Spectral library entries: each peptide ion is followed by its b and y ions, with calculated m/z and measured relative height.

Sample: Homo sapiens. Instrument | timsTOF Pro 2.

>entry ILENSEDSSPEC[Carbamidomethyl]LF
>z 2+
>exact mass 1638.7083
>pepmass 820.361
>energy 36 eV
279.17/831 = y2; 356.22/275 = b3; 439.20/457 = y3; 470.26/460 = b4; 557.29/65 = b5; 568.24/340 = y4; 665.30/999 = y5; 686.34/446 = b6; 752.33/872 = y6; 801.36/326 = b7;
839.36/79 = y7; 888.39/347 = b8; 954.39/62 = y8; 975.43/598 = b9; 1083.43/175 = y9; 1201.52/340 = b11; 1284.50/137 = y11; 1361.55/206 = b12; 1474.64/189 = b13

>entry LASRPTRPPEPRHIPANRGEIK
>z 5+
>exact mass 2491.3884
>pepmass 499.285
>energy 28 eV
260.20/295 = y2; 272.16/207 = b3; 391.74/360 = b7++; 442.75/187 = y8++; 446.26/159 = y4; 488.79/267 = b9++; 499.29/999 = y9++; 525.31/153 = b5; 553.31/559 = b10++; 567.82/372 = y10++;
679.89/392 = b12++; 694.40/326 = y12++; 716.40/156 = y6; 787.44/142 = y7; 884.49/139 = y8

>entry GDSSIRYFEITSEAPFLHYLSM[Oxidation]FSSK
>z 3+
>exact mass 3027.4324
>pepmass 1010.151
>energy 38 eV
635.31/575 = b11++; 736.87/537 = y12++; 743.35/362 = b13++; 772.38/606 = y13++; 779.37/731 = b7; 978.46/450 = y8; 1026.00/687 = b18++; 1115.52/500 = y9; 1207.59/999 = b21++; 1354.64/175 = b23++;
1543.76/169 = y13

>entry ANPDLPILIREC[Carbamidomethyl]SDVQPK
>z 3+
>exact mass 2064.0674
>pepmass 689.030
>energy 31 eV
244.17/261 = y2; 398.17/294 = b4; 471.29/392 = y4; 511.25/113 = b5; 559.77/425 = y9++; 616.31/389 = y10++; 672.85/636 = y11++; 673.35/498 = y6; 729.39/193 = y12++; 777.92/559 = y13++;
834.46/280 = y14++; 834.47/309 = b8; 891.97/320 = y15++; 911.46/436 = b16++; 940.50/999 = y16++

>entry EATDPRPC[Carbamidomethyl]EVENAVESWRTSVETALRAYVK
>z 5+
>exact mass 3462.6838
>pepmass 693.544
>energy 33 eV
461.28/999 = y8++; 525.80/706 = y9++; 749.47/127 = y6; 840.47/739 = y14++; 883.98/826 = y15++; 921.55/513 = y8; 998.04/626 = y17++; 1033.56/733 = y18++; 1090.58/746 = y19++

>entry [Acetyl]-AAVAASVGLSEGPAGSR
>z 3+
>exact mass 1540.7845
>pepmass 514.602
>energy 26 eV
284.16/535 = b3; 355.20/497 = b4; 594.30/862 = y13++; 629.82/999 = y14++; 679.36/715 = y15++; 714.88/917 = y16++; 760.36/546 = y8